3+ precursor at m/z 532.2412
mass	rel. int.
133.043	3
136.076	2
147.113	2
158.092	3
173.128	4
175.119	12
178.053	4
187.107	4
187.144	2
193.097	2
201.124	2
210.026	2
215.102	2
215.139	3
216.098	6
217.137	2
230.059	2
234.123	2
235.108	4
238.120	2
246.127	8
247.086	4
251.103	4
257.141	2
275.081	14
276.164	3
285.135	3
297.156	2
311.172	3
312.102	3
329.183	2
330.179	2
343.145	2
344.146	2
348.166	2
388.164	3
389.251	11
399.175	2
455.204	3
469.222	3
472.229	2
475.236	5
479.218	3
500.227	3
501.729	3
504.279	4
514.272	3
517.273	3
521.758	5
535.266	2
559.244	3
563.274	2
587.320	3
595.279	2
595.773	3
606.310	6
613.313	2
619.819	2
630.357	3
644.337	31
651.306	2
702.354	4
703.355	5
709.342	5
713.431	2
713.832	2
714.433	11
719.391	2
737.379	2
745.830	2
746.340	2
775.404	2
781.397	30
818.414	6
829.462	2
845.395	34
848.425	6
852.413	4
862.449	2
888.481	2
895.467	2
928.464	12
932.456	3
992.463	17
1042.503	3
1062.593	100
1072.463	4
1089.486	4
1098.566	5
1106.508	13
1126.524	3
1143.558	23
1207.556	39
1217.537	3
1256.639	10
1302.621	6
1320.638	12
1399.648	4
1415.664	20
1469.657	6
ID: NC[Carbamidomethyl]LTNFHGM[Oxidation]DLTR
Est. probability: 0.99
Mods: carbamidomethylation on C2 and oxidation on M9
Theoretical neutral mass: 1593.7028 Da
Mass error: -0.6 ppm
Intensity explained: 47%
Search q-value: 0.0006
Neutral mass: 1593.702 Da
Matched peaks:
133.04,C(cam) immonium
158.09,y1-NH3
175.12,y1
247.09,a2
275.08,b2
276.16,y2
311.17,int. LTN-H2O
329.18,int. LTN
388.16,b3
389.25,y3
399.18,int. NFH
500.23,int. TNFH
504.28,y4
595.28,y10-H2O 2+
595.77,y10-NH3 2+
644.34,y6-CH4SO
651.31,y5
781.40,y7-CH4SO
845.40,y7
928.46,y8-CH4SO
992.46,y8
1042.50,y9-CH4SO
1089.49,y9-NH3
1106.51,y9
1143.56,y10-CH4SO
1207.56,y10
1256.64,y11-CH4SO
1302.62,y11-H2O
1320.64,y11

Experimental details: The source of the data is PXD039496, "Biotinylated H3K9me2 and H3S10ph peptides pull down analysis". Sample from Mus musculus. The sample: strain: EGFP-SSC cell line; material: spermatogonial stem cell lysate; treatment: H3S10ph peptide bait; time: 48 h differentiation co-culture; extract: biotin-streptavidin peptide pull-down, on-bead digest. The peptides come from proteins digested with trypsin. Data acquired on Orbitrap Fusion Lumos. These are deconvoluted peaks, so an ion of higher charge, the precursor included, can appear at its 1+ m/z.